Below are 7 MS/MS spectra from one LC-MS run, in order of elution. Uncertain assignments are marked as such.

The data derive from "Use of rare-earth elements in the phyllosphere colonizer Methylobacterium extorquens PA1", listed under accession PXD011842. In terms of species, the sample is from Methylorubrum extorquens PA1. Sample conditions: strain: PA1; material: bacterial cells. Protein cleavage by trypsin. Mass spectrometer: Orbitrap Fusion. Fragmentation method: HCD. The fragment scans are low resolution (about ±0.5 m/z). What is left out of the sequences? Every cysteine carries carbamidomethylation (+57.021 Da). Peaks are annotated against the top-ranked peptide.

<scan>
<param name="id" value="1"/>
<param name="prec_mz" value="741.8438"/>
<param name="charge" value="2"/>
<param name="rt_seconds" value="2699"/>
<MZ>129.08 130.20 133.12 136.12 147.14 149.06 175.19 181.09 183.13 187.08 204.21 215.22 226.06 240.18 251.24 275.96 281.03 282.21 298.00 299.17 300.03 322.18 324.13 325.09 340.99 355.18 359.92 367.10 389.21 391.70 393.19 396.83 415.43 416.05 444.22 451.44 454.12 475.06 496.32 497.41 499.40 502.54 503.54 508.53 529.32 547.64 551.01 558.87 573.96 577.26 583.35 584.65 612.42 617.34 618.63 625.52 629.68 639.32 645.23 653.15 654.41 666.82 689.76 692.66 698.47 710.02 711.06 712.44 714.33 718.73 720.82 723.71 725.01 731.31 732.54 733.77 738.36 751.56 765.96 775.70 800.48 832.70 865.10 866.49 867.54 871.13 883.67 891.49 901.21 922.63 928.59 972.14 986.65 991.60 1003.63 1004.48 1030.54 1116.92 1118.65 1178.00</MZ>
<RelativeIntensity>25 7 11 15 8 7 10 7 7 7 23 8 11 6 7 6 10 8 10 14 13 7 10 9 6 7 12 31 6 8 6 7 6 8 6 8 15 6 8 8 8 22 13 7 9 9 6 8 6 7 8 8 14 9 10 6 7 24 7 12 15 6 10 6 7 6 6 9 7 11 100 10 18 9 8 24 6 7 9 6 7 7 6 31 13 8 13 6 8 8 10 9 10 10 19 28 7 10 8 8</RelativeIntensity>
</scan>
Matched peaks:
ion	m/z
y1	147.14
y2	204.21
y4	454.12
y6	653.15
y8	866.49
y9	1003.63
y9 2+	502.54
b4	617.34
b5	731.31
b7	901.21
y1-H2O	129.08
y2-NH3	187.08
b5-NH3	714.33
y3 or b2	367.10
imm Y	136.12
y8 13C	867.54
Likeliest peptide: [Carbamyl]-YCIHNVAQSYGK
ID confidence: likely
Neutral mass: 1481.673 Da

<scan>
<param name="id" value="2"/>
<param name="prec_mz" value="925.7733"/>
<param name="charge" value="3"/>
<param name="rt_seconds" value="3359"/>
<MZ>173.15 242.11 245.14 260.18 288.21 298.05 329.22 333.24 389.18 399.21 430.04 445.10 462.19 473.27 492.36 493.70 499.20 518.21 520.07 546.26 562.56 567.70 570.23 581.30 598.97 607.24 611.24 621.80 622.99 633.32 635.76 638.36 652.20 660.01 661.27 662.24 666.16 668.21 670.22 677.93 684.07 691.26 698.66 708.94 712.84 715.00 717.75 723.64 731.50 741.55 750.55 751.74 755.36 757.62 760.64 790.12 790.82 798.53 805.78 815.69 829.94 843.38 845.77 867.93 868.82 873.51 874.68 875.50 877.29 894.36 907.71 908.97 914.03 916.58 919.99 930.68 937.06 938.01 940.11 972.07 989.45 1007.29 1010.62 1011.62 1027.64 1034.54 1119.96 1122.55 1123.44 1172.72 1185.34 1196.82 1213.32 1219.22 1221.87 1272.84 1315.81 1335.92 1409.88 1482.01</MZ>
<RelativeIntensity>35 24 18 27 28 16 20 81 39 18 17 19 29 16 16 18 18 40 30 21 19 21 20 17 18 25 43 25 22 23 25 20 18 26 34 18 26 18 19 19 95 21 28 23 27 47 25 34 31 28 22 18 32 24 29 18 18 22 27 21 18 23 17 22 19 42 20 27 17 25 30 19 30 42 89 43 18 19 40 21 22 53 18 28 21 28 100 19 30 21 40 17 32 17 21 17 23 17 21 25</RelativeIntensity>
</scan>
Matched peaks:
ion	m/z
y2	333.24
y5	661.27
y6	798.53
y8	1034.54
y12 2+	684.07
y13 2+	741.55
y16 2+	908.97
y18 2+	1007.29
y20 2+	1119.96
y21 2+	1185.34
y23 3+	873.51
b3	260.18
b10	1122.55
b16 2+	805.78
b18 2+	940.11
b19 2+	989.45
b3-H2O	242.11
b4-H2O	389.18
b8-NH3	843.38
parent-H2O 3+	919.99
y5 13C	662.24
Likeliest peptide: SATFMPKPVYGDN[Deamidated]GSGMHVHQSIWK
ID confidence: very likely
Intensity explained: 32%
Bond coverage: 15 of 24
Protein: Glutamine synthetase (glnA, A0A1S1P5A7)
Neutral mass: 2774.298 Da

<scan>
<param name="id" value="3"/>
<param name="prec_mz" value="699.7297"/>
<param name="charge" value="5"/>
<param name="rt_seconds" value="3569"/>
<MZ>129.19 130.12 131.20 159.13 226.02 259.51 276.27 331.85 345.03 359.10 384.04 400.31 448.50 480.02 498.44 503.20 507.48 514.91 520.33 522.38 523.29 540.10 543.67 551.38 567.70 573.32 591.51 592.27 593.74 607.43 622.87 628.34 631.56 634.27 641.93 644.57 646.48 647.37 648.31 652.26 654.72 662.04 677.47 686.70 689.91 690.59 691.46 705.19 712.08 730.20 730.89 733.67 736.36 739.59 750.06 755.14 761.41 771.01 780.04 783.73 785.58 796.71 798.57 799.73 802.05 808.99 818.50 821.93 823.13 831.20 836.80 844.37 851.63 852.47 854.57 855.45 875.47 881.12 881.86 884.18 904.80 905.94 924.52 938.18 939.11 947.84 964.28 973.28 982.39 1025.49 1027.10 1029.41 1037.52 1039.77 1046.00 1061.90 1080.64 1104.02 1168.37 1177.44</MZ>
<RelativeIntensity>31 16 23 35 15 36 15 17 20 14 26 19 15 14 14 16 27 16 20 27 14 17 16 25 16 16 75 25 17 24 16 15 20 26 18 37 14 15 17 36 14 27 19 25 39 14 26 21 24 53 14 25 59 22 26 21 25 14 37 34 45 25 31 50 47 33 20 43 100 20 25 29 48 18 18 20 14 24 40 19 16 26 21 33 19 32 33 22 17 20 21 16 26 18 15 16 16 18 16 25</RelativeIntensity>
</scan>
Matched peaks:
ion	m/z
y2	276.27
y5	591.51
y12 2+	644.57
y17 2+	938.18
y20 3+	736.36
y21 2+	1177.44
b6	551.38
b7	652.26
b8	783.73
b9	854.57
y1-H2O	129.19
y20 2+ or b21 2+	1104.02
Likeliest peptide: DGIHGATMASAEFDESSESKRPTVQVGDPFAEK with an M+1 precursor
ID confidence: near certain
Intensity explained: 16%
Bond coverage: 10 of 32
Protein: Phosphoribosylformylglycinamidine synthase subunit PurL (purL, A0AAX3WEU2)
Neutral mass: 3493.612 Da (M+1 peak)

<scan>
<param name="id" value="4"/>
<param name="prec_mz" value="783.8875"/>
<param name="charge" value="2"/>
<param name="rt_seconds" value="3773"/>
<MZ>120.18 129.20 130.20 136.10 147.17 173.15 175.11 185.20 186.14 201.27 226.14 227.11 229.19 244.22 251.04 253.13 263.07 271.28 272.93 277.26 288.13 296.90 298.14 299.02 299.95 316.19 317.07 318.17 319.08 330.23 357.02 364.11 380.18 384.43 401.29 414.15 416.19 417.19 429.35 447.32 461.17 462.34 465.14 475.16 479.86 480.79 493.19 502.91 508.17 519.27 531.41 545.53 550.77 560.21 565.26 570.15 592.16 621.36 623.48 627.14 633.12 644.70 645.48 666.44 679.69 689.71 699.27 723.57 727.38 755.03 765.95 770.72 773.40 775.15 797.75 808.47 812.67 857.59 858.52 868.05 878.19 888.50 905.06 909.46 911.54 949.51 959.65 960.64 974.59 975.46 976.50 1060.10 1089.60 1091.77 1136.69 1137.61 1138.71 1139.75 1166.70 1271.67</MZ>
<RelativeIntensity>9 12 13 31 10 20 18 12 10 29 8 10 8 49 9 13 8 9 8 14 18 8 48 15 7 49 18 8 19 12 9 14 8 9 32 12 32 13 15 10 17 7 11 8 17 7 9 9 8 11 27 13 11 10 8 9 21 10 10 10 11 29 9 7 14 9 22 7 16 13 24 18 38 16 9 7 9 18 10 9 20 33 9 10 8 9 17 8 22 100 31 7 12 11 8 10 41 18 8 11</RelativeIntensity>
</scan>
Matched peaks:
ion	m/z
y1	175.11
y3	416.19
y4	531.41
y6	773.40
y7	888.50
y8	975.46
y9	1138.71
b2	201.27
b3	316.19
b4	429.35
b5	592.16
b3-H2O	298.14
a2	173.15
a4	401.29
y2 or a3	288.13
parent-H2O 2+	775.15
imm Y	136.10
y8 13C	976.50
y9 13C	1139.75
Likeliest peptide: VTDLYSN[Deamidated]EIDQLR
ID confidence: near certain
Intensity explained: 39%
Bond coverage: 9 of 12
Protein: Cyclic nucleotide-binding domain-containing protein (eshA, A0A1P8QJB3)
Neutral mass: 1565.760 Da

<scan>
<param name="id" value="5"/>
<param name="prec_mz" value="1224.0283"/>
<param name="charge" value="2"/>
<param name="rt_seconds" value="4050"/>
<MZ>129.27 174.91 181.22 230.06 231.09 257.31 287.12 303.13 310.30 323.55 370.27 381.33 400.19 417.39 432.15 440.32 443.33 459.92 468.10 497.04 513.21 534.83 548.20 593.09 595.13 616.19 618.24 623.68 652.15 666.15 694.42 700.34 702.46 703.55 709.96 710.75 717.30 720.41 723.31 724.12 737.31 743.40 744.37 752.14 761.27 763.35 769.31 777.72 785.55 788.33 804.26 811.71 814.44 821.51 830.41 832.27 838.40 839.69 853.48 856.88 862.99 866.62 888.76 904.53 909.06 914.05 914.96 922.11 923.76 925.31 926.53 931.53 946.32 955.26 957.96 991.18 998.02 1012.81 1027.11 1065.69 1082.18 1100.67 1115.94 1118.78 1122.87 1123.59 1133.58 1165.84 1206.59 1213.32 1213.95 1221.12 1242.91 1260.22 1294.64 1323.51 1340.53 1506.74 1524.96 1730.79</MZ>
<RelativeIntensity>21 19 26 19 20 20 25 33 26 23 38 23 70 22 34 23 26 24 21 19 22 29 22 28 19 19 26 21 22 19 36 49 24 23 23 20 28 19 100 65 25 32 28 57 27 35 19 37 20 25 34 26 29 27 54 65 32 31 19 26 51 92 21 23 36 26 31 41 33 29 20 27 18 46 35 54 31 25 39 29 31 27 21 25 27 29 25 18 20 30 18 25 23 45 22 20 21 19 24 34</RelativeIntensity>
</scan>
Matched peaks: none
Likeliest peptide: unassigned
Neutral mass: 2446.042 Da

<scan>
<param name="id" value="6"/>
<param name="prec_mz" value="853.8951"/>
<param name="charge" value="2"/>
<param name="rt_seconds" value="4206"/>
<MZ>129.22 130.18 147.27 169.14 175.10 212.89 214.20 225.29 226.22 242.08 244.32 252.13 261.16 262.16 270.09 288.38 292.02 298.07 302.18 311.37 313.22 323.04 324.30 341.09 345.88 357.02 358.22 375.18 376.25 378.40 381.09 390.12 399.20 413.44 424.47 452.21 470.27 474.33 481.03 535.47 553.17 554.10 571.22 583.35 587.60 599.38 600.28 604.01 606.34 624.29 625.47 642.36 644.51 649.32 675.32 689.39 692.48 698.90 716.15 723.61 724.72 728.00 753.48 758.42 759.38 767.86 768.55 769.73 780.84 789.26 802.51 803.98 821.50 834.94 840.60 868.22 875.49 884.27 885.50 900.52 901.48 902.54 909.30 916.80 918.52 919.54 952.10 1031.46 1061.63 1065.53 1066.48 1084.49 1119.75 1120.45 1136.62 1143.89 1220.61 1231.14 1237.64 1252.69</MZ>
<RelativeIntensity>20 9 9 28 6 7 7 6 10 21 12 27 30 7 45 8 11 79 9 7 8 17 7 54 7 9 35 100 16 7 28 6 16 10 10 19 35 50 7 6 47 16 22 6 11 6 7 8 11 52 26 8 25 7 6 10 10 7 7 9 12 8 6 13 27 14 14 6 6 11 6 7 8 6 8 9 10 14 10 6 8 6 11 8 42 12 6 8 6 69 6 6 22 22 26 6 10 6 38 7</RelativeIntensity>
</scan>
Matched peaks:
ion	m/z
y1	147.27
y2	261.16
y3	375.18
y4	474.33
y6	644.51
y7	758.42
y8	918.52
y9	1065.53
y10	1136.62
y11	1237.64
y14 2+	767.86
b3	270.09
b4	341.09
b5	470.27
b6	571.22
b7	642.36
b8	789.26
b11	1120.45
y3-NH3	358.22
y8-H2O	900.52
y8-NH3	901.48
y11-NH3	1220.61
b3-H2O	252.13
b5-H2O	452.21
b6-H2O	553.17
b7-H2O	624.29
a3	242.08
a4	313.22
y3 13C	376.25
b6-H2O 13C	554.10
b7-H2O 13C	625.47
y8 13C	919.54
y9 13C	1066.48
Likeliest peptide: [Formyl]-GSPAETAFCNGLVNNK
ID confidence: very likely
Intensity explained: 57%
Bond coverage: 14 of 15
Protein: 5,6,7,8-tetrahydromethanopterin hydro-lyase (Mchl_2169, B7KXE2)
Neutral mass: 1705.776 Da

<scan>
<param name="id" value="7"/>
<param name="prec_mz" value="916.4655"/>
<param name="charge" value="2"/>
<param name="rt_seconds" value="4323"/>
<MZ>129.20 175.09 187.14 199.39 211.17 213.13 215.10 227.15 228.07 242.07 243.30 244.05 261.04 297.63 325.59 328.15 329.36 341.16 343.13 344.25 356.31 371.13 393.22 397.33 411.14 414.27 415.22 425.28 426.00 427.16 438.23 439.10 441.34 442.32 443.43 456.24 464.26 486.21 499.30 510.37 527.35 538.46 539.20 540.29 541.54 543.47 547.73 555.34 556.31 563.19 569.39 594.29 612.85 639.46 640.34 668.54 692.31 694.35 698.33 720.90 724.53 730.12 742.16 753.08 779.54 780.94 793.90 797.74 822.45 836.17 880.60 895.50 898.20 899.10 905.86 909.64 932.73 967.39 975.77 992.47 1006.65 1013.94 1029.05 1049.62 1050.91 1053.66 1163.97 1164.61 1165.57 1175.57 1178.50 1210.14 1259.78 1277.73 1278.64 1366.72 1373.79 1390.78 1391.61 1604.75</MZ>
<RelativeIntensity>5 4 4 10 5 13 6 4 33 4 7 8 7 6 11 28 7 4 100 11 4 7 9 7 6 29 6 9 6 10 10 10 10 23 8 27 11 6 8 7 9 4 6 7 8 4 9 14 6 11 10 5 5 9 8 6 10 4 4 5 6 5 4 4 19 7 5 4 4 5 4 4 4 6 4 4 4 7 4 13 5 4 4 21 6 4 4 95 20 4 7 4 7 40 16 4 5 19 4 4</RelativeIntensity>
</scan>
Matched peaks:
ion	m/z
y1	175.09
y3	393.22
y4	464.26
y5	563.19
y6	692.31
y7	779.54
y9	992.47
y10	1049.62
y11	1164.61
y12	1277.73
y12 2+	639.46
y13	1390.78
y15	1604.75
b2	228.07
b3	343.13
b4	442.32
b5	555.34
b6	668.54
b10	1053.66
y12-H2O	1259.78
y13-NH3	1373.79
b2-NH3	211.17
b4-NH3	425.28
b5-NH3	538.46
b8-H2O	822.45
a4	414.27
a5	527.35
b4 13C	443.43
b5 13C	556.31
y11 13C	1165.57
y12 13C	1278.64
y13 13C	1391.61
Likeliest peptide: VQDVLLN[Deamidated]GNVSEVASMR
ID confidence: near certain
Intensity explained: 55%
Bond coverage: 13 of 16
Neutral mass: 1830.916 Da